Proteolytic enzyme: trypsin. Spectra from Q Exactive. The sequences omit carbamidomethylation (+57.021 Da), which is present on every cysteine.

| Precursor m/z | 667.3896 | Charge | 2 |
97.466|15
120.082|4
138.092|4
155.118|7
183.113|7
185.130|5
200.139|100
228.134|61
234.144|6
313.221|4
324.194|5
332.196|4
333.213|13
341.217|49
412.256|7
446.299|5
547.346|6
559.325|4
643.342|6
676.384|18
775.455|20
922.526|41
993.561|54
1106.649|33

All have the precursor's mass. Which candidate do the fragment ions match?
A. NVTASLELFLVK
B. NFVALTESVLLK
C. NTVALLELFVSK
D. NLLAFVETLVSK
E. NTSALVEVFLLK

D, peptide NLLAFVETLVSK. For the b and y ions, the match counts are 0 for A, 0 for B, 2 for C, 13 for D and 0 for E.

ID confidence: 99%
What each peak is: 120.082 Imm-F | 185.130 int(LA) | 200.139 a2 | 228.134 b2 | 234.144 y2 | 313.221 a3 | 324.194 b3-NH3 | 332.196 int(LAF) | 333.213 y3 | 341.217 b3 | 412.256 b4 | 446.299 y4 | 547.346 y5 | 559.325 b5 | 676.384 y6 | 775.455 y7 | 922.526 y8 | 993.561 y9 | 1106.649 y10